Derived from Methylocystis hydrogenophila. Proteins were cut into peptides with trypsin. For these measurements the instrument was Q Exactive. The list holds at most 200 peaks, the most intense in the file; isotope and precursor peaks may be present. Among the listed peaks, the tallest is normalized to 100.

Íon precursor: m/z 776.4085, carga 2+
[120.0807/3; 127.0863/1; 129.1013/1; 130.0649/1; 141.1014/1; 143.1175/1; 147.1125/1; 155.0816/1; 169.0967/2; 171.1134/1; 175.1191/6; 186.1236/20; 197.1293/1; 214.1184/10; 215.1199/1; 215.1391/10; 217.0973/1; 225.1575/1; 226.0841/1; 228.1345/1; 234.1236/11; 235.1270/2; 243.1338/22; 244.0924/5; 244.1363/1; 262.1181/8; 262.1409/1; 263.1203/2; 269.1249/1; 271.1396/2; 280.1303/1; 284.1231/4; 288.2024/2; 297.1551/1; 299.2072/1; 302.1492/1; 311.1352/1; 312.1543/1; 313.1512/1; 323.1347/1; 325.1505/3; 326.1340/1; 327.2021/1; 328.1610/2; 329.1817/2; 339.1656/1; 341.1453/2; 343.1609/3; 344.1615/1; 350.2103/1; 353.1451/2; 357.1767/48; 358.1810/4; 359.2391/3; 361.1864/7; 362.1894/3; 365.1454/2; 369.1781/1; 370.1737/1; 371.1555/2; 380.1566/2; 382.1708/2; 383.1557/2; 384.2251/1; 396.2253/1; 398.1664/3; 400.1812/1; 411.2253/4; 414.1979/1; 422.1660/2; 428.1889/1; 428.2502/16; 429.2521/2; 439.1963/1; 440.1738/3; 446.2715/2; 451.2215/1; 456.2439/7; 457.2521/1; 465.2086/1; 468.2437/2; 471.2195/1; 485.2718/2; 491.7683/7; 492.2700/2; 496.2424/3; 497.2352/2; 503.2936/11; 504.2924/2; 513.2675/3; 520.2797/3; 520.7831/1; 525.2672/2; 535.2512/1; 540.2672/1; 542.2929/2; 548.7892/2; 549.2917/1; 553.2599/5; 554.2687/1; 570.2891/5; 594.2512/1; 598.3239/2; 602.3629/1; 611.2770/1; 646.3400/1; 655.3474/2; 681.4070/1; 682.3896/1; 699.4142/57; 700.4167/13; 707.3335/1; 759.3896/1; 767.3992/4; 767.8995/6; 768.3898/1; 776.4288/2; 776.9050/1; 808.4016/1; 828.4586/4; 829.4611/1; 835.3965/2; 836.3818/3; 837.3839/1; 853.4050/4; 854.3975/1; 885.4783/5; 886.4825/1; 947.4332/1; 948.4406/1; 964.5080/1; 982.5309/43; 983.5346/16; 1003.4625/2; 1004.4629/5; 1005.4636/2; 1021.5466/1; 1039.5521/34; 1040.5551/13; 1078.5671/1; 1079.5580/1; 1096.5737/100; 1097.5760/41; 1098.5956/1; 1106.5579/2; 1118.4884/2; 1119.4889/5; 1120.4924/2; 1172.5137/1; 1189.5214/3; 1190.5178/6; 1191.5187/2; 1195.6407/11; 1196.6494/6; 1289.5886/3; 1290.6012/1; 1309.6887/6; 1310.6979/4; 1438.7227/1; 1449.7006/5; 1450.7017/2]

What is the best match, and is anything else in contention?
1. LENVGGPGEPVGSAIR	99%

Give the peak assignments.
127.0863 GP-CO internal, 155.0816 GP internal, 175.1191 y1, 186.1236 NV-CO internal, 197.1293 PV internal, 214.1184 NV internal, 215.1199 NV internal isotope, 215.1391 a2, 226.0841 EN-H2O internal, 243.1338 b2, 244.0924 EN internal, 244.1363 b2 isotope, 269.1249 GGPG internal, 271.1396 NVG internal, 284.1231 PGE internal, 288.2024 y2, 325.1505 ENV-H2O internal, 328.1610 NVGG internal, 329.1817 a3, 339.1656 b3-H2O, 341.1453 GPGE internal, 343.1609 ENV internal, 344.1615 ENV internal isotope, 357.1767 b3, 358.1810 b3 isotope, 359.2391 y3, 400.1812 ENVG internal, 428.2502 a4, 429.2521 a4 isotope, 446.2715 y4, 456.2439 b4, 485.2718 a5, 491.7683 y10^2+, 492.2700 y10^2+ isotope, 496.2424 b5-NH3, 503.2936 y5, 504.2924 y5 isotope, 513.2675 b5, 520.2797 y11^2+, 520.7831 y11^2+ isotope, 542.2929 a6, 548.7892 y12^2+, 549.2917 y12^2+ isotope, 553.2599 b6-NH3, 570.2891 b6, 598.3239 y13^2+, 602.3629 y6, 646.3400 y14-H2O^2+, 655.3474 y14^2+, 681.4070 y7-H2O, 682.3896 y7-NH3, 699.4142 y7, 700.4167 y7 isotope, 707.3335 b8-NH3, 767.3992 precursor-H2O^2+, 767.8995 precursor-NH3^2+, 828.4586 y8, 829.4611 y8 isotope, 835.3965 b9-H2O, 836.3818 b9-NH3, 837.3839 b9-NH3 isotope, 853.4050 b9, 885.4783 y9, 886.4825 y9 isotope, 982.5309 y10, 983.5346 y10 isotope, 1021.5466 y11-H2O, 1039.5521 y11, 1040.5551 y11 isotope, 1078.5671 y12-H2O, 1096.5737 y12, 1097.5760 y12 isotope, 1195.6407 y13, 1196.6494 y13 isotope, 1309.6887 y14, 1310.6979 y14 isotope, 1438.7227 y15